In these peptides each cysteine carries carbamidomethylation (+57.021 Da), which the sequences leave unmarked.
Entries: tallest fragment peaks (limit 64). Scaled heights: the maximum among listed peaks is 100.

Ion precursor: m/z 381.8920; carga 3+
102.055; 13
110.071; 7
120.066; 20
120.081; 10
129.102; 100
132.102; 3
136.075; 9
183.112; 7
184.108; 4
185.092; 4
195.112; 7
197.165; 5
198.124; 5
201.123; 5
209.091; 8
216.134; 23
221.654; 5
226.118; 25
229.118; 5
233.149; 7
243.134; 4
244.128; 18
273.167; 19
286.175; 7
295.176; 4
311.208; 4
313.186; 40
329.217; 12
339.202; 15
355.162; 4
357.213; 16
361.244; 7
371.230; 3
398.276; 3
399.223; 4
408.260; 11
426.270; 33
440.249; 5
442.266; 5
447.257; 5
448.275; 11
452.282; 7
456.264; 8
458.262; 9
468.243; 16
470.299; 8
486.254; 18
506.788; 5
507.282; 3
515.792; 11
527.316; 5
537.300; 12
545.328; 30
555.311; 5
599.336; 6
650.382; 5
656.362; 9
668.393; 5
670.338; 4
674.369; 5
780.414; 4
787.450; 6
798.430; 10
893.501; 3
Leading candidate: LDKLEPSKIT
Certainty: 99%
PTMs: none; Intensity explained: 49%; Species: Homo sapiens; Precursor neutral mass: 1142.654 Da
Identified fragments: 102.055 is y1-H2O, 120.066 is y1, 201.123 is a2, 229.118 is b2, 233.149 is y2, 273.167 is y5 2+, 295.176 is internal PSK-H2O, 313.186 is internal PSK, 329.217 is a3, 339.202 is b3-H2O, 357.213 is b3, 361.244 is y3, 371.230 is internal KLE, 426.270 is internal PSKI, 447.257 is b8-H2O 2+, 448.275 is y4, 452.282 is b4-H2O, 456.264 is b8 2+, 470.299 is b4, 486.254 is internal DKLE, 506.788 is y9-H2O 2+, 507.282 is y9-NH3 2+, 515.792 is y9 2+, 527.316 is y5-H2O, 545.328 is y5, 599.336 is b5, 656.362 is y6-H2O, 674.369 is y6, 787.450 is y7, 893.501 is b8-H2O

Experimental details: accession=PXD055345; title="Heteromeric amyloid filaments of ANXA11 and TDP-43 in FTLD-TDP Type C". Organism of origin: Homo sapiens. Recorded for this sample: material: prefrontal cortex, sarkosyl-insoluble filament extract; clinical group: FTLD-TDP type C; extract: sarkosyl-insoluble, chymotrypsin digest; fraction: 2. Cleaved with chymotrypsin. The spectra come from Q Exactive Plus, and fragmentation was by HCD.